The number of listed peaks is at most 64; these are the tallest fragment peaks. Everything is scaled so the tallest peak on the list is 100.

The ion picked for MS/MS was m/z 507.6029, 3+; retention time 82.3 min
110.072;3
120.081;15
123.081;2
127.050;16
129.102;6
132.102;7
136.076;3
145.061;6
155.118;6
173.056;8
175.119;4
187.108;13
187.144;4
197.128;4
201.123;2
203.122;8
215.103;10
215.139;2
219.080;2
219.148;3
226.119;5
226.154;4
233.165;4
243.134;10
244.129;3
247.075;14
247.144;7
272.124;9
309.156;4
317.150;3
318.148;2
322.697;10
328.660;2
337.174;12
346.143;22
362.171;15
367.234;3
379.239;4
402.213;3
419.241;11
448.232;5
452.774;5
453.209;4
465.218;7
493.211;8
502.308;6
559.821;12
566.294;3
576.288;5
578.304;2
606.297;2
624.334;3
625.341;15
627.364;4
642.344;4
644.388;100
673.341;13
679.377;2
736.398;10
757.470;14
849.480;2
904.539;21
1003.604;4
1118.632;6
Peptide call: GDVMDVFIPKPFR
Estimated confidence: 0.99
Chemical formula: C71H109N17O18S; Share of listed intensity explained: 68%; Bonds covered: 9 of 12; Protein's organism: Homo sapiens; Order not fixed by the main ion series: G1-D2, P9-K10, P11-F12
Fragment annotation: imm F 120.081; a2 145.061; b2 173.056; y1 175.119; internal DV-CO 187.108; internal DV 215.103; internal MD-CO 219.080; internal VF-CO 219.148; internal PK 226.154; a3 244.129; internal MD 247.075; internal VF 247.144; b3 272.124; y5^2 322.697; internal DVM 346.143; internal DVF 362.171; y6^2 379.239; y3-NH3 402.213; y3 419.241; y7^2 452.774; internal MDVF 493.211; y8^2 502.308; y9^2 559.821; y10^2 625.341; y5-NH3 627.364; y5 644.388; y6 757.470; y7 904.539; y8 1003.604; y9 1118.632

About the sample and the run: Sample from Homo sapiens. Recorded for this sample: material: lung tissue; clinical group: lung adenocarcinoma tumor; method: nanoLC-MS/MS, Q Exactive Plus, data-dependent, label-free. Fragmentation method: HCD.